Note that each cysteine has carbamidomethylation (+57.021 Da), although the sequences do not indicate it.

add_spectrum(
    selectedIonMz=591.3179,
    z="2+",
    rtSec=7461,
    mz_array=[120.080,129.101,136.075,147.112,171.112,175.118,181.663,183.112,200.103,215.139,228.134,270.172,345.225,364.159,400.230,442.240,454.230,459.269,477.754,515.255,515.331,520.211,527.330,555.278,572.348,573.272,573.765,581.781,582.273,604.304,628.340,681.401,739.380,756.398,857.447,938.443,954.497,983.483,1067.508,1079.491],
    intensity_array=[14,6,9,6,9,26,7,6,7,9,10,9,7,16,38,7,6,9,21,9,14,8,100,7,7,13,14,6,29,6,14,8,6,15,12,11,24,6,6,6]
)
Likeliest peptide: LNPTQLDPAGR [almost certain, 99%]
Modified residues: none | Monoisotopic mass: 1180.6200 Da | Mass error: +1.0 ppm | Bond coverage: 7 of 10 | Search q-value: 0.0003 | Source protein: Bacterioferritin-associated ferredoxin (CAB90_02086, A0A0U0QJ28) | Protein's organism: Mycobacterium tuberculosis | Residues the ladder does not order: L1-N2, P8-G10
Peaks accounted for: 175.12 = y(1); 228.13 = b(2); 400.23 = y(4); 454.23 = int(QLDP); 477.75 = y(9)^2; 515.26 = y(5); 555.28 = int(PTQLD); 628.34 = y(6); 756.40 = y(7); 857.45 = y(8); 954.50 = y(9)

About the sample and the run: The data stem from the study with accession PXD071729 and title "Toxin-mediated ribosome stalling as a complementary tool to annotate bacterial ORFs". Taxon: Mycobacterium tuberculosis H37Rv. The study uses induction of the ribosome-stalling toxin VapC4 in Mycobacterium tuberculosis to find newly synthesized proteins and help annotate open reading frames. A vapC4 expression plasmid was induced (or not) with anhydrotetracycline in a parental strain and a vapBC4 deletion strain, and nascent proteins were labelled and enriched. Digestion was done with trypsin. The spectra were recorded on Orbitrap Eclipse.